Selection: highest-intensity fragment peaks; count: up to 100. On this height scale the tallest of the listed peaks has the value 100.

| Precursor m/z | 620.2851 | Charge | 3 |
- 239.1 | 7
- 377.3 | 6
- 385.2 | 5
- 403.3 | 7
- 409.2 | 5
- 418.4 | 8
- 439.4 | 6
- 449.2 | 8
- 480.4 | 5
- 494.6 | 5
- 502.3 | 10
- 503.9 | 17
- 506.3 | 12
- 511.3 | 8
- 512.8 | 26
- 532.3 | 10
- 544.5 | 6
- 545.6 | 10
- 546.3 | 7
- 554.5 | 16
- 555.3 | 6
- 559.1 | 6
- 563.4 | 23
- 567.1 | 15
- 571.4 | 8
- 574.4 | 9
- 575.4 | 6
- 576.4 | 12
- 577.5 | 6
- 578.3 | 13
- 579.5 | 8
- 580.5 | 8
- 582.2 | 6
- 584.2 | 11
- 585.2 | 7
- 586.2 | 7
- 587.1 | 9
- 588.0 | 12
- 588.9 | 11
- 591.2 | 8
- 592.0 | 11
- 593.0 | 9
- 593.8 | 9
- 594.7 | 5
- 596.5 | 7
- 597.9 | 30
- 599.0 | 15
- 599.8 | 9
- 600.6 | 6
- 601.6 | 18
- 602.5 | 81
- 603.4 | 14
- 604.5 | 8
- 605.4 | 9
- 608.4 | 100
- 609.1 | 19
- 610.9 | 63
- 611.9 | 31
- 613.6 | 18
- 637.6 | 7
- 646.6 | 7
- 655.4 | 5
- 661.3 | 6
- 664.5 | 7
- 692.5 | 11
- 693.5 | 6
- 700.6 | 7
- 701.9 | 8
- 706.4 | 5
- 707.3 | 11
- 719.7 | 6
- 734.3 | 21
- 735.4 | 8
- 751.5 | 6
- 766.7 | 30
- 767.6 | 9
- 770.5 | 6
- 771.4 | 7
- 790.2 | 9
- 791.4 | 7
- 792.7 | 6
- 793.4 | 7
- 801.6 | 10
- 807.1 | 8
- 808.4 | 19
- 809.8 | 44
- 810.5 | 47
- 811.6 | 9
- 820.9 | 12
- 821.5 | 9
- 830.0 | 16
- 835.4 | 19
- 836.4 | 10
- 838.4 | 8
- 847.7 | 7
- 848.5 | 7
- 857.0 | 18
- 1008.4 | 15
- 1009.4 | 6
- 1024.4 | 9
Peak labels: [(403.3, "y_3 +QQK"), (532.3, "y_4 +E"), (734.3, "y_6 +DS"), (835.4, "y_7 +T"), (511.3, "y_9(2+) +GE"), (597.9, "y_11(2+) +SS"), (830.0, "y_15(2+)"), (567.1, "b_5"), (751.5, "b_7 +PS"), (838.4, "b_8 +S"), (1024.4, "b_10 +GE"), (512.8, "b_10(2+)"), (563.4, "b_11(2+) +T"), (857.0, "b_16(2+)"), (503.9, "b_10-H2O(2+)"), (735.4, "y_6 isotope"), (836.4, "y_7 isotope")]
First choice: SLTHQPSSGETDSEQQK
Confidence: secure, 99%
Alternative assignments: none
Precursor error: -0.3 ppm; Backbone bonds with an ion: 10 of 16; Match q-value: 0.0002; Species: Magallana gigas; Measured neutral mass: 1857.833 Da; Residues the ladder does not order: S1-L2, T3-Q5, G9-E10, D12-S13

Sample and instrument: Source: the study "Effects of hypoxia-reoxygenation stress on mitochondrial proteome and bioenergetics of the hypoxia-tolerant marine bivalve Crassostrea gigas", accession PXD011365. The sample under study is from Magallana gigas. For digestion, trypsin was used. Fragment masses are of low resolution, good to about 0.5 m/z.